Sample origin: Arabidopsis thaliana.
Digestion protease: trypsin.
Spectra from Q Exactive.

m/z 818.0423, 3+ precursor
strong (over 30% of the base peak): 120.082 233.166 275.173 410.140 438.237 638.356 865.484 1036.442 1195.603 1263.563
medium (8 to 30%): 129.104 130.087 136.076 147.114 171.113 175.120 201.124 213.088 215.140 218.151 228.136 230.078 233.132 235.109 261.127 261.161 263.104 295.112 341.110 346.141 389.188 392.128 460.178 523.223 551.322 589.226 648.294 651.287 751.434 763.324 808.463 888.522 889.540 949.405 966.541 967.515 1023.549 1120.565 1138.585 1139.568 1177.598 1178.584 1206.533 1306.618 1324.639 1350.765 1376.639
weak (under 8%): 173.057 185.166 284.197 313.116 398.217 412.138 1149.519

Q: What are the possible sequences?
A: DFM[Oxidation]IQGGDFTEGN[Deamidated]GTGGISIYGAK
Posterior probability: 98%
Runners-up: n/a

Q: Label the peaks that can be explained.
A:
ion	m/z
imm(F)	120.082
y1-H2O	129.104
y1-NH3	130.087
imm(Y)	136.076
y1	147.114
GI internal	171.113
GD internal	173.057
y2-NH3	201.124
y2	218.151
GGI internal	228.136
GGD internal	230.078
M[Oxidation]I-CO internal	233.132
a2	235.109
M[Oxidation]I internal	261.127
b2	263.104
y3	275.173
FM[Oxidation] internal	295.112
b3-CH4SO	346.141
M[Oxidation]IQ internal	389.188
b3-H2O	392.128
b3	410.140
y4	438.237
b4	523.223
y5	551.322
y6	638.356
b5	651.287
y7	751.434
y8	808.463
y9	865.484
y10	966.541
y11	1023.549
y12-H2O	1120.565
y12	1138.585
y13-H2O	1177.598
y13-NH3	1178.584
y13	1195.603
y14-H2O	1306.618
y14	1324.639

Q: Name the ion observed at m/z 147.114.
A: The signal at m/z 147.114 corresponds to y1, namely the last residue (K), charge 1+.

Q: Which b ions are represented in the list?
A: b2, b3, b4 and b5.